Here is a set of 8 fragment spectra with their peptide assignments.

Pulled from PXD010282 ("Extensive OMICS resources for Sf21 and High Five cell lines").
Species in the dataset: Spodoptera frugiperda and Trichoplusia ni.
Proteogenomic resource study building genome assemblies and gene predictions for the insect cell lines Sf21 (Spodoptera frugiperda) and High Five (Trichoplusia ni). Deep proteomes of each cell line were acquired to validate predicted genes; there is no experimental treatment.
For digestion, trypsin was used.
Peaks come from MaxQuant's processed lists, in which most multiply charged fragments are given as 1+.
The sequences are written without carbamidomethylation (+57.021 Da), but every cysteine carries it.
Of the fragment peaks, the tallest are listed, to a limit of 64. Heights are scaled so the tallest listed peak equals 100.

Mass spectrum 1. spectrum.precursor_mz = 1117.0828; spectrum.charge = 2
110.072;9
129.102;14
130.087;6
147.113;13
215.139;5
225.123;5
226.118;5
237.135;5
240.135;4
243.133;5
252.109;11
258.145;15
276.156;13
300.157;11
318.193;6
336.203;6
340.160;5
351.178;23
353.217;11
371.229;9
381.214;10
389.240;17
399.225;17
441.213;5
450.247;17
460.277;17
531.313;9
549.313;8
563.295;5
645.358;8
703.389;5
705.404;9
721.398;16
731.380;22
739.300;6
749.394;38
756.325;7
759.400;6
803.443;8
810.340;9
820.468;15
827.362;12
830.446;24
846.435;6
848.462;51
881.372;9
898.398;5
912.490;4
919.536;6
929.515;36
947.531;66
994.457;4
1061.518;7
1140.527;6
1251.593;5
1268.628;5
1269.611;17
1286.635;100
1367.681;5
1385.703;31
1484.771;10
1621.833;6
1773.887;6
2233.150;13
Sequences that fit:
- ELGVVNHVVPQNTSNNAALEK: 0.99
Precursor error: +0.5 ppm | Protein: Methylglutaconyl-CoA hydratase, mitochondrial (LOC126912970, A0A2H1WVB4) | Position in protein: 208-228 | Observed mass: 2232.151 Da
Annotated peaks: 1286.635 (y12) | 947.531 (b9) | 848.462 (b8) | 749.394 (b7) | 929.515 (b9-H2O) | 1385.703 (y13) | 830.446 (b8-H2O) | 351.178 (int VNH) | 731.380 (b7-H2O) | 399.225 (b4) | 389.240 (y3) | 460.277 (y4) | 1269.611 (y12-NH3) | 450.247 (int VVNH) | 721.398 (a7) | 258.145 (y2-H2O) | 820.468 (a8) | 129.102 (y1-H2O) | 2233.150 (p) | 147.113 (y1) | 276.156 (y2) | 300.157 (b3) | 252.109 (int NH) | 381.214 (b4-H2O) | 1484.771 (y14) | 531.313 (y5) | 110.072 (imm. H) | 371.229 (y3-H2O) | 645.358 (y6) | 1061.518 (y10) | 759.400 (y7) | 1621.833 (y15) | 1773.887 (b17) | 336.203 (int HVV) | 130.087 (y1-NH3) | 919.536 (a9) | 846.435 (y8) | 225.123 (b2-H2O) | 441.213 (int PQNT) | 215.139 (a2) | 237.135 (int HV) | 243.133 (b2) | 1268.628 (y12-H2O) | 340.160 (int PQN) | 1367.681 (y13-H2O) | 226.118 (int PQ)

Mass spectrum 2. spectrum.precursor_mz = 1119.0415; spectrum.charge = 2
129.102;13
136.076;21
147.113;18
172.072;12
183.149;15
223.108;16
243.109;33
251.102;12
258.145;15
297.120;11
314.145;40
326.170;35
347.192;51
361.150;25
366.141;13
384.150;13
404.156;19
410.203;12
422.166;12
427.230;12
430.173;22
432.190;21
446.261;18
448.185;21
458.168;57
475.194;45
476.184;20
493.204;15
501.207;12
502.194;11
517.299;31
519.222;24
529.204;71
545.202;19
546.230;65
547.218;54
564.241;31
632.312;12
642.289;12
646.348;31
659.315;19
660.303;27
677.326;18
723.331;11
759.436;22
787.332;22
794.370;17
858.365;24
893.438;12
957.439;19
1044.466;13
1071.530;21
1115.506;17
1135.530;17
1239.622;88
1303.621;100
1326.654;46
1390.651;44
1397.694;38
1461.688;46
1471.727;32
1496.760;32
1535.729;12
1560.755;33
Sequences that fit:
- SYNGAAIVASPAGGM(+15.99)DIEAVAEK: 0.99
Precursor error: +0.1 ppm | Observed mass: 2236.068 Da
Annotated peaks: 1303.621 (y13) | 1239.622 (y13-CH4SO) | 546.230 (b6-H2O) | 547.218 (b6-NH3) | 347.192 (y3) | 1461.688 (y15) | 1326.654 (y14-CH4SO) | 475.194 (b5-H2O) | 1390.651 (y14) | 314.145 (int NGAA) | 1397.694 (y15-CH4SO) | 1560.755 (y16) | 243.109 (int NGA) | 1496.760 (y16-CH4SO) | 564.241 (b6) | 517.299 (y5) | 660.303 (b7-NH3) | 430.173 (int PAGGM(+15.99)) | 136.076 (imm. Y) | 1071.530 (y11-CH4SO) | 545.202 (int PAGGM(+15.99)D) | 659.315 (b7-H2O) | 404.156 (b4-H2O) | 147.113 (y1) | 677.326 (b7) | 446.261 (y4) | 1135.530 (y11) | 223.108 (a2) | 258.145 (y2-H2O) | 493.204 (b5) | 129.102 (y1-H2O) | 422.166 (b4) | 251.102 (b2) | 172.072 (int NG)

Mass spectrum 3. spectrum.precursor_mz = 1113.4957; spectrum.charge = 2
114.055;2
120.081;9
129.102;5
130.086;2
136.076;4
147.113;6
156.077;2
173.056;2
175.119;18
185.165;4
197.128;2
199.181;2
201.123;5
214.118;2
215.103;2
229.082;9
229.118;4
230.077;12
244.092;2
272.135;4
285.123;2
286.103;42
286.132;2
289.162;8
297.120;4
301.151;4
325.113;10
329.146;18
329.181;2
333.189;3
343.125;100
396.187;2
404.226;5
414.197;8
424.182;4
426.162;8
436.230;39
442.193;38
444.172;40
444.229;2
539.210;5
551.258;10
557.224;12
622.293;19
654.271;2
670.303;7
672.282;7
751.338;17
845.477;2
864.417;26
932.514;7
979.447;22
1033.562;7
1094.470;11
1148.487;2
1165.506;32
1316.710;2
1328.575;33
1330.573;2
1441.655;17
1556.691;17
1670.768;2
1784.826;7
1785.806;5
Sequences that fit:
- (+42.01)-ADGGVDIDLYADDIEADFNR: 0.99
Precursor error: +0.4 ppm | Observed mass: 2224.977 Da
Annotated peaks: 343.125 (b4) | 286.103 (b3) | 436.230 (y3) | 442.193 (b5) | 1328.575 (y11) | 1165.506 (y10) | 864.417 (y7) | 979.447 (y8) | 622.293 (y5) | 175.119 (y1) | 329.146 (int DGGV) | 751.338 (y6) | 1556.691 (y13) | 1441.655 (y12) | 557.224 (b6) | 230.077 (int DGG) | 1094.470 (y9) | 551.258 (y4) | 325.113 (b4-H2O) | 120.081 (imm. F) | 229.082 (b2) | 414.197 (a5) | 289.162 (y2) | 670.303 (b7) | 201.123 (int DI-CO) | 539.210 (b6-H2O) | 229.118 (int DI) | 424.182 (b5-H2O) | 136.076 (imm. Y) | 272.135 (y2-NH3) | 173.056 (int DG) | 114.055 (b1) | 215.103 (int VD) | 214.118 (int GGV) | 1148.487 (y10-NH3)

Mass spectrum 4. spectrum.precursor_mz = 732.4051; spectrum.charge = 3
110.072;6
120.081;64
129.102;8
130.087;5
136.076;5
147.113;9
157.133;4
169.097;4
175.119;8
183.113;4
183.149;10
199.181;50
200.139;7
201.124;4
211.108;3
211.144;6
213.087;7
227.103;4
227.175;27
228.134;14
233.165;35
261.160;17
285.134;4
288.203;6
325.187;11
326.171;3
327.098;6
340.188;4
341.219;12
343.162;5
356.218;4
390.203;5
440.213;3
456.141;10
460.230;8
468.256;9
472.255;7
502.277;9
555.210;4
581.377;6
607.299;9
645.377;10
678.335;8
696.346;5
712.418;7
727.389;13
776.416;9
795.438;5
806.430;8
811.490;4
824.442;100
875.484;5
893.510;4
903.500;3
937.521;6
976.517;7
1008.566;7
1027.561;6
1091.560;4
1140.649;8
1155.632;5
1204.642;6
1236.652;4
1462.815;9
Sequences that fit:
- LINLDPINFFAIPPQHFAK: 0.99
Precursor error: -0.2 ppm | Observed mass: 2194.193 Da
Annotated peaks: 824.442 (y7) | 120.081 (imm. F) | 199.181 (a2) | 227.175 (b2) | 228.134 (int IN) | 727.389 (y6) | 341.219 (b3) | 325.187 (int PIN) | 183.149 (int PI-CO) | 502.277 (y4) | 607.299 (int PPQHF) | 147.113 (y1) | 129.102 (y1-H2O) | 460.230 (int PPQH) | 678.335 (int PPQHFA) | 1008.566 (y9) | 200.139 (y2-H2O) | 213.087 (int DP) | 472.255 (int PINF) | 110.072 (imm. H) | 211.144 (int PI) | 937.521 (y8) | 343.162 (int NLD) | 1155.632 (y10) | 130.087 (y1-NH3) | 183.113 (y3++) | 893.510 (b8) | 285.134 (int HF) | 201.124 (y2-NH3) | 440.213 (int NLDP) | 326.171 (int LDP)

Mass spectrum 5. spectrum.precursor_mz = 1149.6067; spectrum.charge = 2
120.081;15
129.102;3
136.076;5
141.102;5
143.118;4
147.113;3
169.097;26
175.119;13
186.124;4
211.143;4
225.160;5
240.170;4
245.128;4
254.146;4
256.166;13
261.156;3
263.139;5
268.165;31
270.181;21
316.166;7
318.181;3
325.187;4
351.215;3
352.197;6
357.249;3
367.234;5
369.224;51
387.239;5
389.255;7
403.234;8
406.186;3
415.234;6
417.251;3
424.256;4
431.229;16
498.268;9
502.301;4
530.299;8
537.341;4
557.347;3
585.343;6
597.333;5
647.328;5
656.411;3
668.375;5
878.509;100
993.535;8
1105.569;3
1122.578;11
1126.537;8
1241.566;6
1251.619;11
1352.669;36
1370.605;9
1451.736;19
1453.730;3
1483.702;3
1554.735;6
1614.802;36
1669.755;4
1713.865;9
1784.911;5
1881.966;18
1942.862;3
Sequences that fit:
- VGIFPAVYVTEEDPLAVEPPR: 0.99
Precursor error: +2.0 ppm | Protein: mitogen-activated protein kinase kinase kinase (LOC118267386, A0A9R0D1X4) | Position in protein: 70-90 | Observed mass: 2297.199 Da
Annotated peaks: 878.509 (y8) | 369.224 (y3) | 1352.669 (y12) | 1614.802 (y14) | 268.165 (int PAV) | 169.097 (int PA) | 270.181 (b3) | 1451.736 (y13) | 1881.966 (y17) | 431.229 (int PAVY) | 120.081 (imm. F) | 175.119 (y1) | 1122.578 (y10) | 1251.619 (y11) | 498.268 (y4) | 1713.865 (y15) | 530.299 (int PAVYV) | 993.535 (y9) | 316.166 (int FPA) | 389.255 (a4) | 415.234 (int GIFP) | 352.197 (y3-NH3) | 585.343 (b6) | 141.102 (int PA-CO) | 597.333 (y5) | 668.375 (y6) | 263.139 (int VY) | 136.076 (imm. Y) | 1784.911 (y16) | 245.128 (int FP) | 211.143 (int PL) | 417.251 (b4) | 557.347 (a6) | 318.181 (int GIF) | 129.102 (a2) | 351.215 (y3-H2O)

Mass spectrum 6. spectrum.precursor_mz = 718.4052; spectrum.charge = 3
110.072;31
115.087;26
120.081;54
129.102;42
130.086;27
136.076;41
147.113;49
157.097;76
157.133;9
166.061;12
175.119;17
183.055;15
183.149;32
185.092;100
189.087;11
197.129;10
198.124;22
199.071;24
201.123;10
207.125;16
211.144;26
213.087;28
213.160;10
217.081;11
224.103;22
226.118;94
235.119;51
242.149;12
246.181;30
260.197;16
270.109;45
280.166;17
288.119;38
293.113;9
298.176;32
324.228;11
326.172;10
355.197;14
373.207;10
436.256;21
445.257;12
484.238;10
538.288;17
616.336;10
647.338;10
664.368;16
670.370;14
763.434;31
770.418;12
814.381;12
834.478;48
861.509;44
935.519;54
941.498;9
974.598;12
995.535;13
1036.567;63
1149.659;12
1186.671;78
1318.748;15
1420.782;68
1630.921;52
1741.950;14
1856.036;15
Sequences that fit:
- SPLPQPLPHPDIPLLYEVK: 0.99
Precursor error: +0.3 ppm | Protein: Intermembrane lipid transfer protein VPS13B isoform X1 (LOC118268317, A0A9R0F2I5) | Position in protein: 1964-1982 | Observed mass: 2152.194 Da
Annotated peaks: 185.092 (b2) | 226.118 (int PQ) | 1186.671 (y10) | 157.097 (a2) | 1420.782 (y12) | 1630.921 (y14) | 235.119 (int PH) | 147.113 (y1) | 861.509 (y7) | 129.102 (y1-H2O) | 136.076 (imm. Y) | 183.149 (int PL-CO) | 298.176 (b3) | 110.072 (imm. H) | 246.181 (y2) | 213.087 (int PD) | 130.086 (y1-NH3) | 211.144 (int PL) | 198.124 (int PQ-CO) | 436.256 (int PLPQ) | 538.288 (y4) | 280.166 (b3-H2O) | 207.125 (int PH-CO) | 1856.036 (y16) | 1741.950 (y15-NH3) | 670.370 (int PQPLPH) | 995.535 (b18-NH3++) | 445.257 (int PLPH) | 974.598 (y8) | 324.228 (int IPL) | 326.172 (int PDI) | 616.336 (int PLLYE) | 293.113 (int YE)

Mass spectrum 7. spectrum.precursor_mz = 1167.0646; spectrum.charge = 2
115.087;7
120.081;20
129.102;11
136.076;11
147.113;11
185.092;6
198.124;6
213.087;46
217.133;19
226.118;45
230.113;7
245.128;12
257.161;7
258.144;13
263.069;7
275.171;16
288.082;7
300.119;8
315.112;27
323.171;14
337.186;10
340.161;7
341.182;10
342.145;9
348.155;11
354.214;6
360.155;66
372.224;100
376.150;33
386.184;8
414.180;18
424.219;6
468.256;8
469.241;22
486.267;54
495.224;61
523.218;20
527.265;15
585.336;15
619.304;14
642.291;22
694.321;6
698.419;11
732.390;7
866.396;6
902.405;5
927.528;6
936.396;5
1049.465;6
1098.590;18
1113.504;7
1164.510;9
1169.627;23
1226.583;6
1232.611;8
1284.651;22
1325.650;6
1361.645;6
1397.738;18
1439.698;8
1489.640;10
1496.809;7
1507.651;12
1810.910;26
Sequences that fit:
- FPDYPGCVLDAGNTQLVNPQK: 0.99
Precursor error: -0.5 ppm | Protein: Protein KTI12 homolog (LOC118279889, A0A9R0E4Q6) | Position in protein: 231-251 | Observed mass: 2332.115 Da
Annotated peaks: 372.224 (y3) | 360.155 (b3) | 495.224 (a4) | 486.267 (y4) | 213.087 (int PD) | 226.118 (int PQ) | 376.150 (int PDY) | 315.112 (int PGC) | 1810.910 (y17) | 1169.627 (y11) | 1284.651 (y12) | 642.291 (int PGCVLD) | 469.241 (y4-NH3) | 523.218 (b4) | 120.081 (imm. F) | 217.133 (a2) | 1098.590 (y10) | 1397.738 (y13) | 414.180 (int PGCV) | 275.171 (y2) | 585.336 (y5) | 527.265 (int PGCVL) | 258.144 (y2-NH3) | 245.128 (b2) | 1507.651 (b14) | 129.102 (y1-H2O) | 698.419 (y6) | 136.076 (imm. Y) | 147.113 (y1) | 1489.640 (b14-H2O) | 1164.510 (b10) | 342.145 (b3-H2O) | 468.256 (y4-H2O) | 257.161 (y2-H2O) | 1496.809 (y14) | 230.113 (int TQ) | 340.161 (int NPQ) | 198.124 (int PQ-CO) | 927.528 (y8) | 185.092 (int PD-CO) | 354.214 (y3-H2O) | 936.396 (b8)

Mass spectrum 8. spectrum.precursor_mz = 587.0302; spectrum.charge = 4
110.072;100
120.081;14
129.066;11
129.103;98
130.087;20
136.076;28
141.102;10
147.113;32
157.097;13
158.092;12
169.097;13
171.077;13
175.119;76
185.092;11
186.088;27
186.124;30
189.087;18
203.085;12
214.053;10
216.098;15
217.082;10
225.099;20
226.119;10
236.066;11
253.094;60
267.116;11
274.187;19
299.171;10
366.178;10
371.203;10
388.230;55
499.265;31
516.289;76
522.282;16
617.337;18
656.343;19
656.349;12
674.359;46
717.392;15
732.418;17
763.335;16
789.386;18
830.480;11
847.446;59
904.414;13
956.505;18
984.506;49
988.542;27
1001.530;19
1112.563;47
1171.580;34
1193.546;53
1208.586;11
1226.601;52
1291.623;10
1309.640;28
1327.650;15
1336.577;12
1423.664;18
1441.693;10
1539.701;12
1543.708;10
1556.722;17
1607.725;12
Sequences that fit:
- DHLRPLDHQNTNDDGTQNVR: 0.99
Precursor error: +0.5 ppm | Observed mass: 2344.092 Da
Annotated peaks: 110.072 (imm. H) | 175.119 (y1) | 516.289 (y4) | 253.094 (b2) | 847.446 (b7) | 388.230 (y3) | 1226.601 (b10) | 984.506 (b8) | 1112.563 (b9) | 674.359 (y6) | 499.265 (y4-NH3) | 1309.640 (b11-H2O) | 225.099 (a2) | 274.187 (y2) | 789.386 (y7) | 956.505 (a8) | 617.337 (y5) | 1556.722 (b13) | 732.418 (b6) | 522.282 (b4) | 1327.650 (b11) | 216.098 (int NT) | 904.414 (y8) | 158.092 (y1-NH3) | 1539.701 (b13-NH3) | 656.349 (y6-H2O) | 1208.586 (b10-H2O) | 366.178 (b3) | 371.203 (y3-NH3) | 1441.693 (b12)